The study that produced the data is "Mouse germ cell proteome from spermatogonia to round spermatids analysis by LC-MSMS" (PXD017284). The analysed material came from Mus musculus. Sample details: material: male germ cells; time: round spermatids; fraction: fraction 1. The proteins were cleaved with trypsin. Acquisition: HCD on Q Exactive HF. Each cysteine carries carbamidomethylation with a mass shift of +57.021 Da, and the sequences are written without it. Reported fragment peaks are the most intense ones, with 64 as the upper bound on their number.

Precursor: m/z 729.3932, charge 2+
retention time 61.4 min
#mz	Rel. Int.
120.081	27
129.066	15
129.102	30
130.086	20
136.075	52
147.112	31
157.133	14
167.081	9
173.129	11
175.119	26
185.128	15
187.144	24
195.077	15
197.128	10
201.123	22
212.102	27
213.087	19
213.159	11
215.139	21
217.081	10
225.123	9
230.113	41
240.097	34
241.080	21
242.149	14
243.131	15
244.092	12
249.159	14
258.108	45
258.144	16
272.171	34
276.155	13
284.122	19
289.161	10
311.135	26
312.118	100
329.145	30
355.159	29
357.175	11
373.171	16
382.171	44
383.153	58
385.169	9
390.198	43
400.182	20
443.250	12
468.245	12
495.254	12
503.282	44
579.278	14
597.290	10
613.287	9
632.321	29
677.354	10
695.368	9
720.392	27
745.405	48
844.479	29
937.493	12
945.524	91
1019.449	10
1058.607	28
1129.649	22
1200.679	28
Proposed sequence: QEAAITVLELNEK
Match confidence: 99%
Modifications: none | Formula: C63H108N16O23 | Intensity explained: 74% | Bonds covered: 11 of 12 | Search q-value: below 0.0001 | From protein: Uncharacterized protein (Ccdc192, Q9DAG0) | Location: 172-184
Labelled peaks: 147.112 y1; 276.155 y2; 390.198 y3; 503.282 y4; 632.321 y5; 745.405 y6; 844.479 y7; 945.524 y8; 1058.607 y9; 1129.649 y10; 1200.679 y11; 258.108 b2; 329.145 b3; 400.182 b4; 129.102 y1-H2O; 130.086 y1-NH3; 258.144 y2-H2O; 373.171 y3-NH3; 240.097 b2-H2O; 241.080 b2-NH3; 311.135 b3-H2O; 312.118 b3-NH3; 382.171 b4-H2O; 383.153 b4-NH3; 495.254 b5-H2O; 597.290 b6-NH3; 695.368 b7-H2O; 937.493 b9-H2O; 230.113 a2; 720.392 prec-H2O++; 157.133 AI-CO internal; 173.129 TV-CO internal; 185.128 AI internal; 187.144 IT-CO internal; 197.128 IT-H2O internal; 201.123 TV internal; 213.159 VL internal; 215.139 IT internal; 244.092 NE internal; 357.175 ELN internal; 443.250 TVLE internal